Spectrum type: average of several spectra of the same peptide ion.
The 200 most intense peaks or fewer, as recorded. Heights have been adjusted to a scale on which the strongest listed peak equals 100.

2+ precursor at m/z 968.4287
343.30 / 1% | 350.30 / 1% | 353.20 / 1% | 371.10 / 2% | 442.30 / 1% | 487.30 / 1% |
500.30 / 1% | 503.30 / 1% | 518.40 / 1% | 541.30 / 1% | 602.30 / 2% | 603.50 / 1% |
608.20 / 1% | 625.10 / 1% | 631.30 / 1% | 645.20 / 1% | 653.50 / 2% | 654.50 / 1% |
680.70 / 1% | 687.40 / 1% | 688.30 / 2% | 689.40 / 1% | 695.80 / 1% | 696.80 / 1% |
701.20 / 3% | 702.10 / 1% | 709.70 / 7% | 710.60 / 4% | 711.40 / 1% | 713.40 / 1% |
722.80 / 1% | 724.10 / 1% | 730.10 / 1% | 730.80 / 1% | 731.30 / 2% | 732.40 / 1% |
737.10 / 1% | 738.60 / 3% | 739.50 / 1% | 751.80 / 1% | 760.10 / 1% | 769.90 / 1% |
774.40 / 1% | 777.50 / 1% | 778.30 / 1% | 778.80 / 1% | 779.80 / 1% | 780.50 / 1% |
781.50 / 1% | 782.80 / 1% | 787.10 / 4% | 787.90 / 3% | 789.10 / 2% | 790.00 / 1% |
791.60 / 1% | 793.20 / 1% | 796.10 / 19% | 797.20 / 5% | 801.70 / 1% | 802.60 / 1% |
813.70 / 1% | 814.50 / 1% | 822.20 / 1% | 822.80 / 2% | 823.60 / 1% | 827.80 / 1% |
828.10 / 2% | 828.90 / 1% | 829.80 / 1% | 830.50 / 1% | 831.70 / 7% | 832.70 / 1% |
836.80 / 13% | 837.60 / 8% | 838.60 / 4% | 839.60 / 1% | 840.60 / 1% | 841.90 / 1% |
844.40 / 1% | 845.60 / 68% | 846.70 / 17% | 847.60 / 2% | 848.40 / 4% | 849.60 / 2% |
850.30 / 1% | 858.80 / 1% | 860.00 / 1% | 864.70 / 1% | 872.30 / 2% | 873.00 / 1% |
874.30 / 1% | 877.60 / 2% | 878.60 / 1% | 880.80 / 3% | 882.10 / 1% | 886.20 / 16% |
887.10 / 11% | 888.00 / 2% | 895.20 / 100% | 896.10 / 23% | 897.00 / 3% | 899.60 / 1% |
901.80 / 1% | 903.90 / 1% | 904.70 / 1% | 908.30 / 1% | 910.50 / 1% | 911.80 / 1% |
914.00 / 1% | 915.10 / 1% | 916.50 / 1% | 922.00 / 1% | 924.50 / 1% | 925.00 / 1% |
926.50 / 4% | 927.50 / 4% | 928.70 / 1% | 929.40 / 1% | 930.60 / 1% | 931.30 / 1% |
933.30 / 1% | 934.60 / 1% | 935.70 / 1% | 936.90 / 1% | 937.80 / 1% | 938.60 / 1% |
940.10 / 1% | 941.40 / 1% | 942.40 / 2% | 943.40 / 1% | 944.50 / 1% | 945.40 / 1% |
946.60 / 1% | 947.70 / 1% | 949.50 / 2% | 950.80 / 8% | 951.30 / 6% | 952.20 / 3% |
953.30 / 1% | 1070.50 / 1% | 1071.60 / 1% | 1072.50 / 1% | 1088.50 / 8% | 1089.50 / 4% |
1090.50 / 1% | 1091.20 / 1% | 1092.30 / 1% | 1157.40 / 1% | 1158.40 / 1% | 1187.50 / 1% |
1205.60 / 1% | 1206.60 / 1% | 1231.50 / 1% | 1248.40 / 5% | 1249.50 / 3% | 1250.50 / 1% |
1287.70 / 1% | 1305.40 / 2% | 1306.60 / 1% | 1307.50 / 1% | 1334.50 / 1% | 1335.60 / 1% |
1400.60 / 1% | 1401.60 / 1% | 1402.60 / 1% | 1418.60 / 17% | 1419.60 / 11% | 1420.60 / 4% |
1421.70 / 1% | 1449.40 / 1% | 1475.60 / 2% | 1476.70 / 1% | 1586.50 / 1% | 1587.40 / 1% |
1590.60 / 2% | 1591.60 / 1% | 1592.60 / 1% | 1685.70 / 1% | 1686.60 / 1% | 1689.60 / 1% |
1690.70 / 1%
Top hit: LHVHDENNEC[+57.0215]GIGDVVE
Assignment confidence: very strong, 99%
Not ruled out: n/a
Modifications: carbamidomethylation on C10
Molecular formula: C79H122N24O31S
Matched intensity: 49%
Backbone bonds with an ion: 8 of 16
Source protein: Small ribosomal subunit protein uS17 (rpsQ, P0AG63)
Protein positions: 44-60
Protein's organism: Escherichia coli
Annotated peaks: b(5) 602.30, y(7) 688.30, y(7) isotope 689.40, b(6) 731.30, b(6) isotope 732.40, b(14) 2+ 796.10, b(15)-H2O 2+ or b(15)-NH3 2+ 836.80, b(7) or b(15) 2+ 845.60, y(8) 848.40, y(8) isotope 849.60, b(16) 2+ 895.20, b(9) 1088.50, b(9) isotope 1089.50, b(10) 1248.40, b(10) isotope 1249.50, b(11) 1305.40, b(11) isotope 1306.60, b(12) 1418.60, b(12) isotope 1419.60

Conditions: Sample from Escherichia coli. For these spectra the fragmentation method was CID. Low-resolution MS/MS; allow 0.5 m/z on fragment masses.